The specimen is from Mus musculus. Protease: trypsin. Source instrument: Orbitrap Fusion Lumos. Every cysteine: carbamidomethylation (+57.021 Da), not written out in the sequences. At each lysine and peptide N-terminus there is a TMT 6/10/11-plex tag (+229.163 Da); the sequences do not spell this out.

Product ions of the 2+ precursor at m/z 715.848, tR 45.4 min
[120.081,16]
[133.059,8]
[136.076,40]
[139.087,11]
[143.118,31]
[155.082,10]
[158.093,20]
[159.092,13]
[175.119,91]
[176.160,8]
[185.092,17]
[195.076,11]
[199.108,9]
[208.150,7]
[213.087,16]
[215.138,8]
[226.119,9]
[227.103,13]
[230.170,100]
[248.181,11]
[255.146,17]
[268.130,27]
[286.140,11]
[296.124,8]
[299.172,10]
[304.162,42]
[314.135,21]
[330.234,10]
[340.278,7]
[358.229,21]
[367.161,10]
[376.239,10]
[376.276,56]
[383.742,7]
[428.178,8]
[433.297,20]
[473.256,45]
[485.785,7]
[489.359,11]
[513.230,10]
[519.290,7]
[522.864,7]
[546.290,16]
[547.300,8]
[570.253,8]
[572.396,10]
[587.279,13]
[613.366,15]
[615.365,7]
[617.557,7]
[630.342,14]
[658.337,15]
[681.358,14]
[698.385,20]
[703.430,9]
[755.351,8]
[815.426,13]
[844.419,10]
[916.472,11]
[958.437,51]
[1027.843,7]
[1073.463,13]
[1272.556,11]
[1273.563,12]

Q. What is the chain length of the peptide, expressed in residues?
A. Number of residues: 10.

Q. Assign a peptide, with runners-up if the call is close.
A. QN[Deamidated]GQWGPEER - 0.99

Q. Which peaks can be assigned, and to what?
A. 158.093: y1-NH3; 159.092: imm. W; 175.119: y1; 230.170: tag ion; 304.162: y2; 330.234: a1; 358.229: b1; 473.256: b2; 513.230: y4-NH3; 570.253: y5-NH3; 587.279: y5; 630.342: a4; 658.337: b4; 755.351: y6-H2O; 844.419: b5; 958.437: y8; 1073.463: y9

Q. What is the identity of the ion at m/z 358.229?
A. m/z 358.229: b1, the first residue (Q), charge 1+.